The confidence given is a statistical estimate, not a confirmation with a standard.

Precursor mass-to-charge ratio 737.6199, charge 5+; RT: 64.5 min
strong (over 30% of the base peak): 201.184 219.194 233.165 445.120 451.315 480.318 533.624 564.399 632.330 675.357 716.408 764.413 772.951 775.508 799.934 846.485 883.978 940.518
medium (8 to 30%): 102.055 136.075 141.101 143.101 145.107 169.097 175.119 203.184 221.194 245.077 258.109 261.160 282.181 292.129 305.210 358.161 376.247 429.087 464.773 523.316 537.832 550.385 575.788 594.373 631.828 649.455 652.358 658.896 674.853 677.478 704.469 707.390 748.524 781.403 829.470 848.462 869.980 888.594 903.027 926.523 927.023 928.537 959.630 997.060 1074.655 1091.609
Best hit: (itraq8)-AFEEAEK(itraq8)NAPAIIFIDELDAIAPK(itraq8)R (0.99)
Chemical formula: C147[13C]21H271N40[15N]3O48; Error: -1.9 ppm; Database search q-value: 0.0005; Protein match: Transitional endoplasmic reticulum ATPase (Vcp, P46462); Residues: 289-313; Order taken from the database: A5-K7, P23-K24
Peaks accounted for: 175.119 -> y1+; 704.469 -> y3+; 775.508 -> y4+; 888.594 -> y5+; 959.630 -> y6+; 480.318 -> y6++; 1074.655 -> y7+; 537.832 -> y7++; 594.373 -> y8++; 658.896 -> y9++; 716.408 -> y10++; 772.951 -> y11++; 846.485 -> y12++; 903.027 -> y13++; 376.247 -> b1+; 523.316 -> b2+; 652.358 -> b3+; 781.403 -> b4+; 707.390 -> b7++; 764.413 -> b8++; 799.934 -> b9++; 848.462 -> b10++; 883.978 -> b11++; 940.518 -> b12++; 997.060 -> b13++; 141.101 -> internal AP-CO; 169.097 -> internal AP; 233.165 -> internal IF-CO; 245.077 -> internal DE; 261.160 -> internal IF; 282.181 -> internal PAI; 358.161 -> internal IDE; 102.055 -> Imm-E; 305.210 -> whole tag

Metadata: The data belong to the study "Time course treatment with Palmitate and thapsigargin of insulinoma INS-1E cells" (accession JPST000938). The sample analysed here came from Rattus rattus. Sample conditions: material: INS-1E insulinoma cells; strain: INS-1E. Digested with trypsin. The mass spectrometer used was LTQ Orbitrap Velos, with HCD as the fragmentation method.